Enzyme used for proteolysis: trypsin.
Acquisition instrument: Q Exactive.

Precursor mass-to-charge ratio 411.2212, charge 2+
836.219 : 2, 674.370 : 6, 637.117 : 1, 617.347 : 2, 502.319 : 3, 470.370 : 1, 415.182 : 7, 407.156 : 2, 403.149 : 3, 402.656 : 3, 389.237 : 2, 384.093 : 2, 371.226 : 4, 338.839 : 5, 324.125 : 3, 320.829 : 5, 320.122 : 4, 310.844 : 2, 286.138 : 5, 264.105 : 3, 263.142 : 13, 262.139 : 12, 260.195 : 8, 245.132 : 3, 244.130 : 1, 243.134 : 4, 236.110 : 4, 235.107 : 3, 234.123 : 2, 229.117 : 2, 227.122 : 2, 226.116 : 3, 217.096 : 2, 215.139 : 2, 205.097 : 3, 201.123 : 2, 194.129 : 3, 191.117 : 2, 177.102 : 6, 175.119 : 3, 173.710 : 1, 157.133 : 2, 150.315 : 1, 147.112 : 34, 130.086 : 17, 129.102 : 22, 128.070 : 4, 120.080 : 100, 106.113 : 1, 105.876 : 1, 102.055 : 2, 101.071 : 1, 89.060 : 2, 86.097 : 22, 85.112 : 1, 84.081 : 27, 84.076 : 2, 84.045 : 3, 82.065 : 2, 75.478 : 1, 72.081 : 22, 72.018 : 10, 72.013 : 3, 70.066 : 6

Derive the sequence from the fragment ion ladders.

With m/z 411.2212 and charge 2+, the precursor has a neutral mass of 820.428 Da.

Take water plus a proton (19.018) as the start and read the y series from the C-terminus:
y1 147.112: +128.094 = K
y2 260.195: +113.083 = L/I
y3 389.237: +129.042 = E
y4 502.319: +113.082 = L/I
y5 617.347: +115.028 = D
y6 674.370: +57.023 = G
The last y ion falls 147.07 short of MH+, which corresponds to F

b fragments, read from the N-terminus, starting with one proton (1.007):
b2 205.097: +204.090 = a mass that would fit F + G
b3 320.122: +115.025 = D

The peptide matched here is FGDIEIK; its mass is calculated as 820.433 Da. Note that the steps do not separate L from I.

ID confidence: 99%
Explained peaks: 147.112 -> y1, 260.195 -> y2, 389.237 -> y3, 502.319 -> y4, 617.347 -> y5, 674.370 -> y6, 205.097 -> b2, 320.122 -> b3, 129.102 -> y1-H2O, 130.086 -> y1-NH3, 371.226 -> y3-H2O, 177.102 -> a2, 201.123 -> DI-CO internal, 215.139 -> IE-CO internal, 229.117 -> DI internal, 243.134 -> IE internal, 286.138 -> GDI internal, 415.182 -> GDIE internal, 84.045 -> E-H2O immonium, 84.081 -> K-NH3 immonium, 86.097 -> L/I immonium, 102.055 -> E immonium, 120.080 -> F immonium